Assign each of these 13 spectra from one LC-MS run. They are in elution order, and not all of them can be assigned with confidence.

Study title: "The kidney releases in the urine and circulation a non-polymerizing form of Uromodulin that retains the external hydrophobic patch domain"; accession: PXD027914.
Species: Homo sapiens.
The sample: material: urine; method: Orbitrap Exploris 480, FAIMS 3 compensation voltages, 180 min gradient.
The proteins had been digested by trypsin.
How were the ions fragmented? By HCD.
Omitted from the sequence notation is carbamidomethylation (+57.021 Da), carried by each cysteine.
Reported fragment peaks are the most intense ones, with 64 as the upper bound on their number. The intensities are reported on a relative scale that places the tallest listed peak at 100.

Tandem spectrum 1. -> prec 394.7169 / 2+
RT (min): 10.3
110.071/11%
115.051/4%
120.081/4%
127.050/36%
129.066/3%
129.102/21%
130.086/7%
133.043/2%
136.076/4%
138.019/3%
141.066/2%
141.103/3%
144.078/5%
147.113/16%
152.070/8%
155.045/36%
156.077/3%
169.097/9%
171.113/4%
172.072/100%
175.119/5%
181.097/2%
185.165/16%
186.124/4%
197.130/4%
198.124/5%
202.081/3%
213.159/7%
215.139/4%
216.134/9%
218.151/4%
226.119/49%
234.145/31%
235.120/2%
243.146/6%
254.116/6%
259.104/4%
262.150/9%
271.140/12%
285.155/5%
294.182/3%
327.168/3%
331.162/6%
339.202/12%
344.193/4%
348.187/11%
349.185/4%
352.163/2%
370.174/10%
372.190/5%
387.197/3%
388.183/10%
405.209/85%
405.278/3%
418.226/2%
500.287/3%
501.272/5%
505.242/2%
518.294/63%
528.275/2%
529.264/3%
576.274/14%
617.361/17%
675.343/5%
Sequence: GNVLGNSK
Est. probability: 0.99
Not ruled out: nothing close
Mods: none
Monoisotopic mass: 787.4188 Da
Protein: Golgi membrane protein 1 (GOLM1, Q8NBJ4)
Fragment ions:
y1 147.11
y2 234.15
y3 348.19
y4 405.21
y5 518.29
y6 617.36
b2 172.07
b3 271.14
y1-H2O 129.10
y1-NH3 130.09
y2-H2O 216.13
y3-NH3 331.16
y4-H2O 387.20
y4-NH3 388.18
y5-H2O 500.29
y5-NH3 501.27
b2-NH3 155.05
b3-NH3 254.12
a2 144.08
a3 243.15
int. LG 171.11
int. VL-CO 185.17
int. NS 202.08
int. VL 213.16
int. GNS 259.10
int. LGN 285.16
int. LGNS 372.19

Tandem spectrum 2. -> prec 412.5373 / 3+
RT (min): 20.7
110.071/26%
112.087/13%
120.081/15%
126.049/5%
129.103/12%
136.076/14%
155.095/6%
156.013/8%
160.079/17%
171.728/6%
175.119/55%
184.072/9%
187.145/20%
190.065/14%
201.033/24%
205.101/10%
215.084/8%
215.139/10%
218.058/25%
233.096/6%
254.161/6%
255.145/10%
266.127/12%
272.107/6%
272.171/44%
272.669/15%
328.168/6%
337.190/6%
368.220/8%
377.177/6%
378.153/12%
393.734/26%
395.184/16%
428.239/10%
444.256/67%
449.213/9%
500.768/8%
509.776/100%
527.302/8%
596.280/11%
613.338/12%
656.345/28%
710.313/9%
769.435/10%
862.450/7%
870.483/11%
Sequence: GCMTLEVNRR
Est. probability: 0.99
Not ruled out: nothing close
Mods: only the fixed ones
Monoisotopic mass: 1234.5911 Da
Protein: Growth arrest-specific protein 6 (GAS6, Q14393)
Fragment ions:
y1 175.12
y4 2+ 272.67
y5 2+ 337.19
y6 2+ 393.73
y7 2+ 444.26
y8 2+ 509.78
b2 218.06
y3-NH3 428.24
y4-NH3 527.30
y5-NH3 656.35
y6-NH3 769.44
y7-NH3 870.48
y8-H2O 2+ 500.77
a2 190.07
int. TL-CO 187.15
int. MT-CO 205.10
int. MT-H2O 215.08
int. TL 215.14
int. MT 233.10
Imm-R-NH3 112.09

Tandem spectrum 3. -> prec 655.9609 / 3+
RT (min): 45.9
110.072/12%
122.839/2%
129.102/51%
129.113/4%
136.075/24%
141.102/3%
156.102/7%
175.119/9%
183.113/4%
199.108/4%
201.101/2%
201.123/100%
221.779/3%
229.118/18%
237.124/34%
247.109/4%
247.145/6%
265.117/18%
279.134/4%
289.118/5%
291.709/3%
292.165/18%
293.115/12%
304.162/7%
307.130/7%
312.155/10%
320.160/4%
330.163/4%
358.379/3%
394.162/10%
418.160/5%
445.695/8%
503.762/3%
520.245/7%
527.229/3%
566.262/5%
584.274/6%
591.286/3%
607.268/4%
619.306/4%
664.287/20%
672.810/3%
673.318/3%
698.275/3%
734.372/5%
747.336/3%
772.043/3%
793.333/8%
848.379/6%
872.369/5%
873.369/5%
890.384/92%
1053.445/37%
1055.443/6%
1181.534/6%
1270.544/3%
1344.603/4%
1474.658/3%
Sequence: DITYEYKYPEGSSEER
Est. probability: 0.99
Not ruled out: nothing close
Mods: none
Monoisotopic mass: 1964.8640 Da
Protein: Protein-glutamine gamma-glutamyltransferase 4 (TGM4, P49221)
Fragment ions:
y1 175.12
y2 304.16
y4 520.25
y5 607.27
y6 664.29
y7 793.33
y8 890.38
y8 2+ 445.70
y9 1053.45
y9 2+ 527.23
y10 1181.53
y11 1344.60
y11 2+ 672.81
b2 229.12
b3 330.16
y8-H2O 872.37
y8-NH3 873.37
b3-H2O 312.16
a2 201.12
int. TY-CO 237.12
int. TY-H2O 247.11
int. TY 265.12
int. YK 292.17
int. YE 293.12
int. TYE 394.16
int. YEYK 584.27
Imm-R 129.11
Imm-Y 136.08

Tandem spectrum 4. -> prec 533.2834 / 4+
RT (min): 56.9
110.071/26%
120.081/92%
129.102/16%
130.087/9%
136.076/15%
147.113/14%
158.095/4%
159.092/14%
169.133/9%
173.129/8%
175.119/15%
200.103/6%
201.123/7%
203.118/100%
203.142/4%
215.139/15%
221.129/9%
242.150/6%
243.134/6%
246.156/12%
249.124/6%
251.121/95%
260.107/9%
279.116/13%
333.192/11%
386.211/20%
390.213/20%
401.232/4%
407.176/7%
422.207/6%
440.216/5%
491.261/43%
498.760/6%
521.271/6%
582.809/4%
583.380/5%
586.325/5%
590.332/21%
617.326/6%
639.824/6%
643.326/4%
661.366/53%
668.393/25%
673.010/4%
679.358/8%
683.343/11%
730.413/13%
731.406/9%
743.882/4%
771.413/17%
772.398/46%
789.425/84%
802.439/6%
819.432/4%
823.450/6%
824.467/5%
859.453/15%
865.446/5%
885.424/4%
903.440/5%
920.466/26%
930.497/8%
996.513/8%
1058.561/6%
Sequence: LMRPLGPSGGPAHELELEAR
Est. probability: 0.99
Not ruled out: nothing close
Mods: none
Monoisotopic mass: 2129.1052 Da
Protein: Protocadherin-16 (DCHS1, Q96JQ0)
Fragment ions:
y1 175.12
y2 246.16
y5 617.33
y6 730.41
y7 859.45
y8 996.51
y8 2+ 498.76
y10 2+ 582.81
y12 2+ 639.82
y13 2+ 683.34
y17 2+ 865.45
y19 3+ 673.01
b3 401.23
b3 2+ 201.12
b6 668.39
y1-NH3 158.10
Imm-H 110.07
Looks chimeric with: FMQAVTGWK [z=2] - y1 147.11, b2 279.12, y2 333.19, y3 390.21, b3 407.18, y4 491.26, y5 590.33, y6 661.37, y7 789.43, y8 920.47

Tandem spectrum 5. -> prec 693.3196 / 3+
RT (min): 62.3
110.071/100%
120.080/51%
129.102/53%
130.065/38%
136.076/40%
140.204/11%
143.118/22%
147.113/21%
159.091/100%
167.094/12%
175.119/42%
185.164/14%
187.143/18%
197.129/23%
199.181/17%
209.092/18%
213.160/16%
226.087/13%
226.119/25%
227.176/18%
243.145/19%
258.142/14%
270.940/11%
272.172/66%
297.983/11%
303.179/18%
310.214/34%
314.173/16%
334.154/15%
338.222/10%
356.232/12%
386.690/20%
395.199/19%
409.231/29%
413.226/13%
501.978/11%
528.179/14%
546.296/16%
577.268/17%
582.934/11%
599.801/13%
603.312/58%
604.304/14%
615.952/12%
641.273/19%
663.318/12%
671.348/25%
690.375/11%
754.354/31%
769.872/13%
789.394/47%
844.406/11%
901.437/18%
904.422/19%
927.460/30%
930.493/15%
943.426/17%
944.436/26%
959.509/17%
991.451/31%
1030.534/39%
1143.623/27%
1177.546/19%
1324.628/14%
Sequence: M(+15.99)NEHLLFWSDWGHHPR
Est. probability: 0.99
Not ruled out: nothing close
Mods: oxidation on M1
Monoisotopic mass: 2076.9377 Da
Protein: Low-density lipoprotein receptor-related protein 2 (LRP2, P98164)
Fragment ions:
y1 175.12
y2 272.17
y3 409.23
y4 546.30
y5 603.31
y6 789.39
y6 2+ 395.20
y7 904.42
y8 991.45
y9 1177.55
y13 2+ 844.41
b4 528.18
b5 641.27
b6 754.35
b7 901.44
y6-NH3 2+ 386.69
b15-H2O 2+ 943.43
int. LL-CO 199.18
int. LL 227.18
int. FW 334.15
Imm-H 110.07
Imm-F 120.08
Imm-W 159.09

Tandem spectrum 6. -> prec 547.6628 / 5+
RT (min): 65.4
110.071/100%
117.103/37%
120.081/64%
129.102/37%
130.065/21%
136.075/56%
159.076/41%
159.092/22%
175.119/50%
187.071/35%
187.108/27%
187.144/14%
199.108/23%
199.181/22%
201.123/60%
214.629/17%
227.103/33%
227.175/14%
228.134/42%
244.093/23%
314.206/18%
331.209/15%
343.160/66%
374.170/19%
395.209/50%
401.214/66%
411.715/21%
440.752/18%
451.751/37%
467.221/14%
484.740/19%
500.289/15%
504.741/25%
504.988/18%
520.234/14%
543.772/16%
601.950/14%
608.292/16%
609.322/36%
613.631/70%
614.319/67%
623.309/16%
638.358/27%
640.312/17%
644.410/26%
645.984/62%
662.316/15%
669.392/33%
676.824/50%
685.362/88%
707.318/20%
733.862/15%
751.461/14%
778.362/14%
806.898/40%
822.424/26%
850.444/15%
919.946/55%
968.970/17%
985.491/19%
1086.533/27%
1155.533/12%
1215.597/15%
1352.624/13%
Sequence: VQDINDNPPEFLHETYHANVPER
Est. probability: 0.99
Not ruled out: nothing close
Mods: none
Monoisotopic mass: 2733.2783 Da
Protein: Cadherin-11 (CDH11, P55287)
Fragment ions:
y1 175.12
y3 401.21
y4 500.29
y5 614.32
y6 685.36
y7 822.42
y7 2+ 411.72
y8 985.49
y9 1086.53
y9 2+ 543.77
y10 2+ 608.29
y11 1352.62
y11 2+ 676.82
y13 2+ 806.90
y15 2+ 919.95
y15 3+ 613.63
y16 3+ 645.98
b2 228.13
b3 343.16
y8-NH3 2+ 484.74
int. PE-CO 199.11
int. PE 227.10
int. QD 244.09
int. PEF 374.17
Imm-H 110.07
Imm-F 120.08
Imm-Y 136.08

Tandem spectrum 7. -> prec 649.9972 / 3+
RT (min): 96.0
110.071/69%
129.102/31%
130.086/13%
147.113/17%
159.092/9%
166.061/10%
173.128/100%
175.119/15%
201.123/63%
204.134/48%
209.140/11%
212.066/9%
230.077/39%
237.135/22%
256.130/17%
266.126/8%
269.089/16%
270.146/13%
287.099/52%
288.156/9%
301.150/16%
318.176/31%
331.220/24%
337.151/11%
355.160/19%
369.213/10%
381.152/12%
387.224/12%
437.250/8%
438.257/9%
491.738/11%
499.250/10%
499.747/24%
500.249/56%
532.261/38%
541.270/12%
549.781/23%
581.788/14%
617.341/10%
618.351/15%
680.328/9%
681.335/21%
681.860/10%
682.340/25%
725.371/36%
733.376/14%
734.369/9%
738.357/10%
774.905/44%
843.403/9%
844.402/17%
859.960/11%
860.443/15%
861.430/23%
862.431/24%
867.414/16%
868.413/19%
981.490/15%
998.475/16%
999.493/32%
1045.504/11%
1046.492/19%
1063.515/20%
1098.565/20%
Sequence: DNGIVSSLVPLDYEDRR
Est. probability: 0.99
Not ruled out: nothing close
Mods: none
Monoisotopic mass: 1946.9698 Da
Protein: Protocadherin gamma-C3 (PCDHGC3, Q9UN70)
Fragment ions:
y1 175.12
y2 331.22
y5 738.36
y8 1063.52
y8 2+ 532.26
y9 2+ 581.79
y11 2+ 681.86
y12 2+ 725.37
y13 2+ 774.91
y15 2+ 859.96
b2 230.08
b3 287.10
b5 499.25
y8-H2O 1045.50
y8-NH3 1046.49
b2-H2O 212.07
b3-H2O 269.09
int. SSL-H2O 270.15
int. SSL 288.16
int. IVSS 387.22

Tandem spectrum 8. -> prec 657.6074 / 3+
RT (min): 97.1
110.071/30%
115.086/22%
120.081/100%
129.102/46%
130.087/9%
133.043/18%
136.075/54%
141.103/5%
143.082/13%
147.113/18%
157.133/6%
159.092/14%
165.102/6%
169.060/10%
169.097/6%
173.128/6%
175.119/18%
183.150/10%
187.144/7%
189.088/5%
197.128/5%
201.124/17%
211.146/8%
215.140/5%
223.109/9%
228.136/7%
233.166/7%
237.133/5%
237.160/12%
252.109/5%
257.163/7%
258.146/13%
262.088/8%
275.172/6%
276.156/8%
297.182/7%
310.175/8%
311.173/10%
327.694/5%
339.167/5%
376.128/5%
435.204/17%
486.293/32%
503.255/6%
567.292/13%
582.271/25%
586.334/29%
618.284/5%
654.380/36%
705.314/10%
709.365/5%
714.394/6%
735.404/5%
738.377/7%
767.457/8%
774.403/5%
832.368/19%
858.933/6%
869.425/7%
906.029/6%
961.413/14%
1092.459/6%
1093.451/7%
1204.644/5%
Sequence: EGGLNM(+15.99)NFMESYFCQK
Est. probability: 0.70
Not ruled out: EGGLNMNFM(+15.99)ESYFCQK (0.20)
Protein: Desmoglein-1 (DSG1, Q02413)
Fragment ions (first sequence):
y1 147.11
y2 275.17
y3 435.20
y4 582.27
y6 832.37
y7 961.41
y8 1092.46
y1-H2O 129.10
y1-NH3 130.09
y2-H2O 257.16
y2-NH3 258.15
b2-H2O 169.06
b4-H2O 339.17
int. GGL 228.14
int. NM(+15.99)N 376.13
Imm-F 120.08
Imm-C(cam) 133.04
Imm-Y 136.08

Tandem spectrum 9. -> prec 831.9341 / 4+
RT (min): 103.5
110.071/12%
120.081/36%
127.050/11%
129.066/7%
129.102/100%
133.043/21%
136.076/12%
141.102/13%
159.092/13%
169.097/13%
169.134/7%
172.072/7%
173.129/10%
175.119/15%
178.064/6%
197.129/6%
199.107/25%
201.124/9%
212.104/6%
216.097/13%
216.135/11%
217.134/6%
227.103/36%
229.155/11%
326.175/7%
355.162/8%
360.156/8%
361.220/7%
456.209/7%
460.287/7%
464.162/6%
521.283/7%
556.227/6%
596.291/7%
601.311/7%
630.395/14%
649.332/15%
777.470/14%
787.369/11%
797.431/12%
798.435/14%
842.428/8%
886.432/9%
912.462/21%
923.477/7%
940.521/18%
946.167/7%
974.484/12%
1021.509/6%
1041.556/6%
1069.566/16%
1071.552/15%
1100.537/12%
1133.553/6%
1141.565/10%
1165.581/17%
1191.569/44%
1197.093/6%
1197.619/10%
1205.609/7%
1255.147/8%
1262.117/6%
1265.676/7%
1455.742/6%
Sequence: ISCQTLIVKNENLENLEEKEYFGIVSVR
Est. probability: 0.90
Not ruled out: nothing close
Mods: only the fixed ones
Monoisotopic mass: 3323.7071 Da
Protein: Glycoprotein integral membrane protein 1 (GINM1, Q9NU53)
Fragment ions:
y1 175.12
y3 361.22
y4 460.29
y6 630.40
y7 777.47
y8 940.52
y9 1069.57
y12 1455.74
y19 2+ 1141.57
y20 2+ 1205.61
y21 2+ 1255.15
y24 3+ 946.17
b2 201.12
y20-NH3 2+ 1197.09
a2 173.13
Imm-F 120.08
Imm-C(cam) 133.04
Imm-Y 136.08

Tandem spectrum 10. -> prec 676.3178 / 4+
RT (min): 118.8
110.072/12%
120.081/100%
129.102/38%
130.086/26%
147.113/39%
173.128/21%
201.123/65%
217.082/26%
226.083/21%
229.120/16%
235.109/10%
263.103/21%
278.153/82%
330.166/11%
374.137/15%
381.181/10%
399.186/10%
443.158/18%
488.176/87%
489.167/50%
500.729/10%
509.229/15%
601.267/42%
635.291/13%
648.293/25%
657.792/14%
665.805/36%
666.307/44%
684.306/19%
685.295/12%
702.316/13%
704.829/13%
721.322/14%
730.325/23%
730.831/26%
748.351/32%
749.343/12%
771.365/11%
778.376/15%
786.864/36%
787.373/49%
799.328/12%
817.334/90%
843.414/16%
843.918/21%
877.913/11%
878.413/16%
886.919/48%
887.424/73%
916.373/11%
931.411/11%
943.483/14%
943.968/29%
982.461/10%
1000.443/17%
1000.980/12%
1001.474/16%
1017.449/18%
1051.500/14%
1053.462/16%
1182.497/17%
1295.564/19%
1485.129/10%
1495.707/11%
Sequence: (-17.03)-QDFNITDISLLEHRLECGANDMK
Est. probability: 0.99
Not ruled out: nothing close
Mods: cyclisation to pyroglutamate on the N-terminus
Monoisotopic mass: 2701.2476 Da
Protein: Uromodulin (UMOD, P07911)
Fragment ions:
y1 147.11
y2 278.15
y6 635.29
y11 2+ 665.81
y12 2+ 730.33
y13 2+ 786.86
y14 2+ 843.41
y15 2+ 886.92
y16 2+ 943.48
y17 2+ 1000.98
y18 2+ 1051.50
b3 374.14
b4 488.18
b5 601.27
b6 702.32
b7 817.33
b9 1017.45
y1-H2O 129.10
y1-NH3 130.09
y12-H2O 2+ 721.32
y15-H2O 2+ 877.91
y15-NH3 2+ 878.41
b6-H2O 684.31
b6-NH3 685.30
b7-H2O 799.33
b9-NH3 1000.44
int. IS-CO 173.13
int. IS 201.12
int. TD 217.08
int. DI 229.12
int. DF-CO 235.11
int. DF 263.10
int. ITD 330.17
Imm-H 110.07
Imm-F 120.08
y11 2+ isotope 666.31
y12 2+ isotope 730.83
y14 2+ isotope 843.92
y15 2+ isotope 887.42
y17 2+ isotope 1001.47

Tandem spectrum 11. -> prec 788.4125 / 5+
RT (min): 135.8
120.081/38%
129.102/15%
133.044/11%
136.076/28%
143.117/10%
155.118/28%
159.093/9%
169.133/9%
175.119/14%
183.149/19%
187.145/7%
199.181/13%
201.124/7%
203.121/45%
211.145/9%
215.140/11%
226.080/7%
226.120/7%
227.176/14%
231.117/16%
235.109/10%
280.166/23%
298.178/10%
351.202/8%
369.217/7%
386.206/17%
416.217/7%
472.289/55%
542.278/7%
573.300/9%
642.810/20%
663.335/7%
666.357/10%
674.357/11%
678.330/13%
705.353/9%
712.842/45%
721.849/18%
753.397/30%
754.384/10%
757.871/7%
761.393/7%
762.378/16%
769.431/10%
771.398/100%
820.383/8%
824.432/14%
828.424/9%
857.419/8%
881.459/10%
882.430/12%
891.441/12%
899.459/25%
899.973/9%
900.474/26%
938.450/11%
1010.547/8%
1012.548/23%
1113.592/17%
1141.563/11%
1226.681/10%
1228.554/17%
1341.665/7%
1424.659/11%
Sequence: VMPPPKLDQESYEASVPISAPAGSFLLTIQPSDPISR
Est. probability: 0.90
Not ruled out: nothing close
Mods: none
Monoisotopic mass: 3937.0183 Da
Protein: Cadherin-16 (CDH16, O75309)
Fragment ions:
y1 175.12
y4 472.29
y6 674.36
y7 771.40
y7 2+ 386.21
y8 899.46
y9 1012.55
y10 1113.59
y11 1226.68
b2 231.12
b13 2+ 757.87
y7-H2O 753.40
y7-NH3 754.38
y8-H2O 881.46
y8-NH3 882.43
a2 203.12
int. PI-CO 183.15
int. LT-CO 187.15
int. LL-CO 199.18
int. IS 201.12
int. PI 211.15
int. LT 215.14
int. QP 226.12
int. LL 227.18
int. SF 235.11
int. PIS-H2O 280.17
int. PIS 298.18
int. PISA 369.22
Imm-F 120.08
Imm-Y 136.08

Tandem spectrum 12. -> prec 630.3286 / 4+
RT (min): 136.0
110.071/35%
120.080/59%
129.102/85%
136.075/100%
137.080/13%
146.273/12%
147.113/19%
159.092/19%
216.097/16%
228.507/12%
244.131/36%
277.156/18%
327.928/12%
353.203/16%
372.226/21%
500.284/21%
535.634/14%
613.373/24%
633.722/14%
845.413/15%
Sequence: LYVYNDGYLLNYDLSVLQKPQ
Est. probability: 0.90
Not ruled out: nothing close
Mods: none
Monoisotopic mass: 2517.2791 Da
Protein: Olfactomedin-4 (OLFM4, Q6UX06)
Fragment ions:
y2 244.13
y3 372.23
y4 500.28
y5 613.37
b2 277.16
Imm-Y 136.08
Imm-Y isotope 137.08

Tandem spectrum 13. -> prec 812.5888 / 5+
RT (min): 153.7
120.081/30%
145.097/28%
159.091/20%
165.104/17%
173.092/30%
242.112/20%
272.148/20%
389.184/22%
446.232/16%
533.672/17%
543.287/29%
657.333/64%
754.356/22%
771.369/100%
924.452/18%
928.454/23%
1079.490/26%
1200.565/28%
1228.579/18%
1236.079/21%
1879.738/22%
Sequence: TASFQGQPFIWCMLHNFGGNHGLFGALEAVNGGPEAAR
Est. probability: 0.60
Not ruled out: something else (0.40)
Fragment ions:
y4 446.23
y5 543.29
y5 2+ 272.15
y7 657.33
y8 771.37
b2 173.09
y8-NH3 754.36
y10-NH3 924.45
b3-H2O 242.11
b4-H2O 389.18
a2 145.10
Imm-F 120.08
Imm-W 159.09